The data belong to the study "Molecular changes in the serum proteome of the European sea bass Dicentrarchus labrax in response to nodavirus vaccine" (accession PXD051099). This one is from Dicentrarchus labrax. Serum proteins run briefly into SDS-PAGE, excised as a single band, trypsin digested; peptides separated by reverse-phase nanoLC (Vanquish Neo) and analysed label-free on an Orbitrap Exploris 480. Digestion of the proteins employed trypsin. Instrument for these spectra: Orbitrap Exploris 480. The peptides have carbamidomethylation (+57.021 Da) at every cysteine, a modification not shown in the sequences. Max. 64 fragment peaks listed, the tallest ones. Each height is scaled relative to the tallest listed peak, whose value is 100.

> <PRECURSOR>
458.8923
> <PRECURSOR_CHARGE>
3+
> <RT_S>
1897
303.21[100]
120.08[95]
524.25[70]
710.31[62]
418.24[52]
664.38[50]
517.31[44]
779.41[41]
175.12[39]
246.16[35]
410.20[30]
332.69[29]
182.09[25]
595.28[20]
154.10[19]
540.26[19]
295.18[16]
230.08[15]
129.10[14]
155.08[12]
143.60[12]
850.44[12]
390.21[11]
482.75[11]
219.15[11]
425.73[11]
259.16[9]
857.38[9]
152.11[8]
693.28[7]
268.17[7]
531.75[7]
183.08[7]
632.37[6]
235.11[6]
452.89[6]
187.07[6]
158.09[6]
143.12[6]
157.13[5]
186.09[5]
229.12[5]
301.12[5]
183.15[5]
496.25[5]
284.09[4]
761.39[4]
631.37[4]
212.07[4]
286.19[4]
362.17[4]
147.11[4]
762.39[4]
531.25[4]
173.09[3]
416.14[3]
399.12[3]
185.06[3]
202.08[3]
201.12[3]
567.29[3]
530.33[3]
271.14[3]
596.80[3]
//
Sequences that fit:
  (pyro)-QAIDNADFVDKR [0.99]
Calculated mass: 1373.6575 Da
Explained intensity: 63%
Backbone bonds with an ion: 10 of 11
Source protein: Sushi domain-containing protein (A0A8C4NNZ1)
Protein positions: 397-408
Precursor neutral mass: 1373.655 Da
Residues the ladder does not order: Q1-A2
Fragment annotation: 120.08: F immonium, 143.60: y2-NH3 2+, 152.11: y2 2+, 155.08: a2, 158.09: y1-NH3, 175.12: y1, 183.08: b2, 186.09: internal NA, 187.07: internal AD, 201.12: internal ID-CO, 202.08: internal DN-CO, 229.12: internal ID, 230.08: internal DN, 259.16: y4 2+, 268.17: a3, 286.19: y2-NH3, 301.12: internal DNA, 303.21: y2, 332.69: y5 2+, 362.17: internal DFV, 390.21: y6 2+, 416.14: internal DNAD, 418.24: y3, 425.73: y7 2+, 452.89: parent-H2O 3+, 482.75: y8 2+, 517.31: y4, 531.25: y9-H2O 2+, 531.75: y9-NH3 2+, 540.26: y9 2+, 596.80: y10 2+, 664.38: y5, 693.28: b7-H2O, 761.39: y6-H2O, 779.41: y6, 850.44: y7